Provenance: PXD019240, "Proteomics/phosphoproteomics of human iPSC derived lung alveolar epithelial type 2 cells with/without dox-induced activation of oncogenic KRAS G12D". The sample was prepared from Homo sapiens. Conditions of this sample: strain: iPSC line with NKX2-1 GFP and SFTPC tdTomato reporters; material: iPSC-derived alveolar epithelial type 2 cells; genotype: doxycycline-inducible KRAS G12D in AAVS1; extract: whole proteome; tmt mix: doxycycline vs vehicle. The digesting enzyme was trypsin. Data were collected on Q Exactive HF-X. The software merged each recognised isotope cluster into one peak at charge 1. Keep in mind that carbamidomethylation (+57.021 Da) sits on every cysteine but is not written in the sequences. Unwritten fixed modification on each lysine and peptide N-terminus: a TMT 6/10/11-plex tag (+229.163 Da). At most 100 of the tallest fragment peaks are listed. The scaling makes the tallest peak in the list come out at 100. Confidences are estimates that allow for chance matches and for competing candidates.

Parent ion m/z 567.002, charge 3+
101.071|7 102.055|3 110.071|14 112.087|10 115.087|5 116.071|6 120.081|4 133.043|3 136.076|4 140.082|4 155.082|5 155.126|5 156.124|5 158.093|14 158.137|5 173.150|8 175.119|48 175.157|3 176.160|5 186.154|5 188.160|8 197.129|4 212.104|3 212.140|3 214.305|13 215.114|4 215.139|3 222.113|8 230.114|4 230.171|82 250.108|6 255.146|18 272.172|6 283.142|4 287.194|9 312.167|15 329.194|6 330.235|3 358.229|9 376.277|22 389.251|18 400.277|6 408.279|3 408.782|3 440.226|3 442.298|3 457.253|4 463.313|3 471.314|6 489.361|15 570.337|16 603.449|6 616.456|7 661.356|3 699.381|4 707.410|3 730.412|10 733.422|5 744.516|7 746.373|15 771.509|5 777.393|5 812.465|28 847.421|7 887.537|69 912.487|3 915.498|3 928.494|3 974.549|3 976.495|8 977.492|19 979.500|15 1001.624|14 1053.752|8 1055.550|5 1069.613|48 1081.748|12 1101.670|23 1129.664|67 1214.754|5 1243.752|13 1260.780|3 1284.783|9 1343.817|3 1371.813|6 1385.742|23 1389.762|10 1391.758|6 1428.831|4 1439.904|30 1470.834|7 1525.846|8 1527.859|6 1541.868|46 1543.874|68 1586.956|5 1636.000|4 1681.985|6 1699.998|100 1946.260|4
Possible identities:
#1 GKQDLEIQGPR, almost certain
Modifications: only the fixed ones
Chemical formula: C68[13C]8H129N19[15N]2O22
Explained intensity: 37%
Backbone bonds with an ion: 9 of 10
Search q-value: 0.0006
Source protein: Trafficking protein particle complex subunit 8 (TRAPPC8, Q9Y2L5)
Measured neutral mass: 1697.984 Da
Order taken from the database: Q3-D4
Peak annotations: 101.071 (immonium Q), 102.055 (immonium E), 112.087 (immonium R-NH3), 158.093 (y1-NH3), 175.119 (y1), 230.171 (whole tag), 255.146 (y2-NH3), 272.172 (y2), 283.142 (internal QGP), 287.194 (b1), 312.167 (y3-NH3), 329.194 (y3), 440.226 (y4-NH3), 457.253 (y4), 570.337 (y5), 616.456 (a2), 699.381 (y6), 744.516 (a3), 812.465 (y7), 887.537 (b4), 1055.550 (y9), 1101.670 (a6), 1129.664 (b6)